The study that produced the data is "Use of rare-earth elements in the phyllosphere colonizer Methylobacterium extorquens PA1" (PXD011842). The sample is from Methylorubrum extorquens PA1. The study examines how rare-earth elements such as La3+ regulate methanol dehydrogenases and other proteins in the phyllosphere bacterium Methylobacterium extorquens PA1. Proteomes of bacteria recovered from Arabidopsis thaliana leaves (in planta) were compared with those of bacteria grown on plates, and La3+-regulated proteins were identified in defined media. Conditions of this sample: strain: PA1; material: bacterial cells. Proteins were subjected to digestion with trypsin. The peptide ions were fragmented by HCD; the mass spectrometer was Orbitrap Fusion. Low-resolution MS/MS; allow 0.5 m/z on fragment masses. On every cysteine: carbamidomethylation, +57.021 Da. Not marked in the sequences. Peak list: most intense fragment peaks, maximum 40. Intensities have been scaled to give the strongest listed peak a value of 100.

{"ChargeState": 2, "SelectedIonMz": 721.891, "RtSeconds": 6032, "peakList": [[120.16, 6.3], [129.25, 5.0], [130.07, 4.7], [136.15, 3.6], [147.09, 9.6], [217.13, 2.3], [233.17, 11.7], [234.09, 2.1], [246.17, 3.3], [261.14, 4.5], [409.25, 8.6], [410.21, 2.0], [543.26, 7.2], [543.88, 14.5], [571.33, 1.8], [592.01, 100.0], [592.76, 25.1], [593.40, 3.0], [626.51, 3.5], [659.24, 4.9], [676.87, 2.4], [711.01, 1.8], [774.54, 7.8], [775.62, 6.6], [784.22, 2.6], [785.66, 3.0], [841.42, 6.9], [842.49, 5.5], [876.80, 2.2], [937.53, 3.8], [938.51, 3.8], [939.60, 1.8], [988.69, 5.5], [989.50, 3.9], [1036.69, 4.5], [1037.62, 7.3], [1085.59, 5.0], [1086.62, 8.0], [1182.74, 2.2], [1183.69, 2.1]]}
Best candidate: FLPPFGFIDYVK
Estimated confidence: 99%
Chemical formula: C75H103N13O16; Monoisotopic mass: 1441.7646 Da; Explained intensity: 55%; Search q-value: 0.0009; Source protein: UDP-N-acetylglucosamine 2-epimerase (TK0001_1609, A0A2N9ALI2); Residues: 258-269
Marked peaks:
* 136.15 = Imm-Y
* 147.09 = y1
* 233.17 = a2
* 246.17 = y2
* 261.14 = b2
* 409.25 = y3
* 410.21 = y3 iso1
* 543.26 = y9 2+
* 592.01 = y10 2+
* 659.24 = b6
* 841.42 = y7
* 1085.59 = y9
* 1182.74 = y10